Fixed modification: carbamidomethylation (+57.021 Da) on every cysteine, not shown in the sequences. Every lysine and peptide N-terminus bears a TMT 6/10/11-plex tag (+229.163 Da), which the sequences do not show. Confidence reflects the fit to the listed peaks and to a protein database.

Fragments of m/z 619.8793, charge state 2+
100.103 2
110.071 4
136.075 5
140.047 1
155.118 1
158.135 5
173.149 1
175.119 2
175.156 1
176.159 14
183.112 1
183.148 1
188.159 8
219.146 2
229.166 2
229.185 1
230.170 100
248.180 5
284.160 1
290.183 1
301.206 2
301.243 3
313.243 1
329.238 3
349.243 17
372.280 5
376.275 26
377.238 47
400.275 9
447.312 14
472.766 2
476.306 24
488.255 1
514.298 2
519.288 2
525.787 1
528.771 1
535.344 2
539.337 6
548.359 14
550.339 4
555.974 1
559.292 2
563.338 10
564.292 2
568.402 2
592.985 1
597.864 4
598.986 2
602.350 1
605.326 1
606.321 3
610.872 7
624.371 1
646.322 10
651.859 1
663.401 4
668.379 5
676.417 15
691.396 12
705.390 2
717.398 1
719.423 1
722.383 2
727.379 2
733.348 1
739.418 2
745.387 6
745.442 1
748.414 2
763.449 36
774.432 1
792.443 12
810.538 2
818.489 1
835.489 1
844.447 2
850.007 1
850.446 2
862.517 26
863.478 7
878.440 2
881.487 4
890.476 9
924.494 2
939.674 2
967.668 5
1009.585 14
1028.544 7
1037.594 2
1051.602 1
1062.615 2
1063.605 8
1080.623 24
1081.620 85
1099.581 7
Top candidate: FVSGATAK - confident
PTMs: only the fixed ones; Calculated mass: 1237.7436 Da; Mass error: +0.3 ppm; Bonds covered: 6 of 7; Protein's organism: Nematostella vectensis
Matched peaks:
cleaved tag 230.170
a1 349.243
y1 376.275
b1 377.238
y2 447.312
b2 476.306
a3 535.344
y3 548.359
b3 563.338
b4-18 602.350
p-18(2+) 610.872
a5 663.401
y5 676.417
b5 691.396
y6-18 745.442
y6 763.449
b6-18 774.432
b6 792.443
a7 835.489
y7 862.517
b7 863.478

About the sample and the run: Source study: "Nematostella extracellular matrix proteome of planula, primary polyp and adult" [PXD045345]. The biological source of the sample is Nematostella vectensis. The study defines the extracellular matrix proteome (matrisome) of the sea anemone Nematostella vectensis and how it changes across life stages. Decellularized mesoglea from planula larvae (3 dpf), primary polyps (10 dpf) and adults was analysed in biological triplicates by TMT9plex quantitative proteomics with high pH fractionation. Conditions of this sample: material: decellularized mesoglea (extracellular matrix). The proteins were cleaved with trypsin. Run on Q Exactive.